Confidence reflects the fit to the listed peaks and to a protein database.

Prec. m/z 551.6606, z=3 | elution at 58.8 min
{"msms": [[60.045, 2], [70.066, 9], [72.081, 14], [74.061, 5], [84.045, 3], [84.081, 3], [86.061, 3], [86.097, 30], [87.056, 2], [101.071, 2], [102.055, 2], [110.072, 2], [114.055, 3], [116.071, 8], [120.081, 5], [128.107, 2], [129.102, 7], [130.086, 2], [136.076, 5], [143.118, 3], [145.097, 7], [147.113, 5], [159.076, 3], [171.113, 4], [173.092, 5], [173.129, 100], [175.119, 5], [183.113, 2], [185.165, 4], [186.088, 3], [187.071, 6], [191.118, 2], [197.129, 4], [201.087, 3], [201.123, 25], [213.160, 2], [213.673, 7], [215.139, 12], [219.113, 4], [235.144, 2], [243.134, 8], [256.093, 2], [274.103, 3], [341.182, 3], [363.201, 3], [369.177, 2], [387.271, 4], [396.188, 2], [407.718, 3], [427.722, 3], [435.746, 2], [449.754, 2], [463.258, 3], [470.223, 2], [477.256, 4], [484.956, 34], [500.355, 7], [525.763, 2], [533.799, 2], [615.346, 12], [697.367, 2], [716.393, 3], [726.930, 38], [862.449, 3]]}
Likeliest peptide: SIPIRKDDEVLIVR - 90%
Modified residues: none; Elemental formula: C73H129N21O22; Precursor mass error: -1.3 ppm; Taxon: Cryptococcus neoformans; Neutral mass: 1651.960 Da; Order not fixed by the main ion series: S1-I2, P3-D8, E9-V10, I12-V13
Assignments: a1 at 60.045 | imm(P) at 70.066 | imm(V) at 72.081 | imm(E-18) at 84.045 | imm(K-17) at 84.081 | imm(L/I) at 86.097 | imm(E) at 102.055 | a2 at 173.129 | y1 at 175.119 | b2-18 at 183.113 | internal VL-28 at 185.165 | b2 at 201.123 | internal VL at 213.160 | y3 at 387.271 | b8(2+) at 463.258 | y12(3+) at 484.956 | y4 at 500.355 | y12(2+) at 726.930

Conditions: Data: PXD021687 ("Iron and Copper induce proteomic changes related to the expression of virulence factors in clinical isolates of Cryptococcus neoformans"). Organism: Cryptococcus neoformans VNI. Digestion was done with trypsin. For these measurements the instrument was Q Exactive HF.